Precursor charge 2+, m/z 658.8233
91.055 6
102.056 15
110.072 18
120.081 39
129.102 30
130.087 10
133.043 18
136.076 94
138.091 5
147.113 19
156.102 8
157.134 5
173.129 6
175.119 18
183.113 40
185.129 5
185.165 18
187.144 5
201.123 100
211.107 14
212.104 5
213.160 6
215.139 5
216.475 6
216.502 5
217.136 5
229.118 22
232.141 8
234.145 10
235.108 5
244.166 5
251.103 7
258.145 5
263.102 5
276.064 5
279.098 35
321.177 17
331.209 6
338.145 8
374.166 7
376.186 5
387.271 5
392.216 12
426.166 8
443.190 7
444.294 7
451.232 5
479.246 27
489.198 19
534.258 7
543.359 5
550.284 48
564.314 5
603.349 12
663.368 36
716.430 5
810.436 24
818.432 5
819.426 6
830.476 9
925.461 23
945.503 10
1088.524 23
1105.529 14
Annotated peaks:
m/z 147.113: y1 +K
m/z 234.145: y2 +S
m/z 321.177: y3 +S
m/z 392.216: y4 +A
m/z 479.246: y5 +S
m/z 550.284: y6 +A
m/z 663.368: y7 +L
m/z 810.436: y8 +F
m/z 925.461: y9 +D
m/z 1088.524: y10 +Y
m/z 229.118: b2 +EV
m/z 129.102: y1-H2O
m/z 130.087: y1-NH3
m/z 211.107: b2-H2O
m/z 489.198: b4-H2O
m/z 102.056: a1
m/z 201.123: a2
m/z 157.134: int. LA-CO
m/z 185.129: int. LA
m/z 235.108: int. DF-CO
m/z 251.103: int. YD-CO
m/z 263.102: int. DF
m/z 279.098: int. YD
m/z 376.186: int. DFL
m/z 426.166: int. YDF
m/z 120.081: immonium F
m/z 136.076: immonium Y
Peptide call: EVYDFLASASSK
P(correct): 99%
Competing matches: none in contention
Modifications: none; Theoretical neutral mass: 1315.6296 Da; Error: +1.9 ppm; Explained intensity: 68%; Backbone bonds with an ion: 10 of 11; Observed mass: 1315.632 Da; Stretches of unproven order: E1-V2

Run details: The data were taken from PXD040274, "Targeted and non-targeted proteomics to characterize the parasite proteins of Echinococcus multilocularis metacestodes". The sample analysed here came from Echinococcus multilocularis. Conditions of this sample: material: metacestode vesicle tissue; method: nanoLC C18, Q Exactive, data-dependent label-free. Peptides were generated by digestion with trypsin. The fragments were produced by HCD.